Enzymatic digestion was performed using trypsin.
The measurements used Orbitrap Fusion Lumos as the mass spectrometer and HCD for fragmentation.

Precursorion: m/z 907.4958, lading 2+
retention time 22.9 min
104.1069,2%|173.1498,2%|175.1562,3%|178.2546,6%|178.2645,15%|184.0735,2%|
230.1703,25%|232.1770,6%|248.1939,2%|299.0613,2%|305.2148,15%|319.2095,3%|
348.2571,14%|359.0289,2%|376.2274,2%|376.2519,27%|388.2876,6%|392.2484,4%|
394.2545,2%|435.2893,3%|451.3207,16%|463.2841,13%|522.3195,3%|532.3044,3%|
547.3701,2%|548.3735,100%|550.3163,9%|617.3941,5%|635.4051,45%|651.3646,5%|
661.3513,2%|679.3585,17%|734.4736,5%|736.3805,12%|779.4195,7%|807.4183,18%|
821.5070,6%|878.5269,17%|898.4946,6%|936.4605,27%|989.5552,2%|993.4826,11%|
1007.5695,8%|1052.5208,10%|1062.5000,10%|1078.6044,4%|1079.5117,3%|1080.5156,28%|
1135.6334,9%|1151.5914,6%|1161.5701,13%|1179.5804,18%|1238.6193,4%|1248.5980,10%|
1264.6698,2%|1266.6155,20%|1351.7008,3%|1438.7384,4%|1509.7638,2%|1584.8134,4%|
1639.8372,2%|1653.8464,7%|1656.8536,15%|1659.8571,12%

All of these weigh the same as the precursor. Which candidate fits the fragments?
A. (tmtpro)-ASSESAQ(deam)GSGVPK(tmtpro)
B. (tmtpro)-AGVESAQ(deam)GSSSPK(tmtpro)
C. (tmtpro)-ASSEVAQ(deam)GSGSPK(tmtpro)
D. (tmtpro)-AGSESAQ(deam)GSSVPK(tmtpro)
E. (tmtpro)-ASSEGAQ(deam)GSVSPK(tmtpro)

E, i.e. (tmtpro)-ASSEGAQ(deam)GSVSPK(tmtpro). Totals of matched b and y ions: 11 for A, 7 for B, 13 for C, 15 for D and 23 for E.

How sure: very high
Assignments: 305.2148 (intact tag) | 348.2571 (a1) | 376.2519 (b1) | 435.2893 (a2) | 451.3207 (y1) | 463.2841 (b2) | 522.3195 (a3) | 532.3044 (b3-H2O) | 548.3735 (y2) | 550.3163 (b3) | 617.3941 (y3-H2O) | 635.4051 (y3) | 651.3646 (a4) | 661.3513 (b4-H2O) | 679.3585 (b4) | 734.4736 (y4) | 736.3805 (b5) | 779.4195 (a6) | 807.4183 (b6) | 821.5070 (y5) | 878.5269 (y6) | 898.4946 (prec-H2O^2) | 936.4605 (b7) | 989.5552 (y7-H2O) | 993.4826 (b8) | 1007.5695 (y7) | 1052.5208 (a9) | 1062.5000 (b9-H2O) | 1078.6044 (y8) | 1080.5156 (b9) | 1135.6334 (y9) | 1151.5914 (a10) | 1161.5701 (b10-H2O) | 1179.5804 (b10) | 1238.6193 (a11) | 1248.5980 (b11-H2O) | 1264.6698 (y10) | 1266.6155 (b11) | 1351.7008 (y11) | 1438.7384 (y12)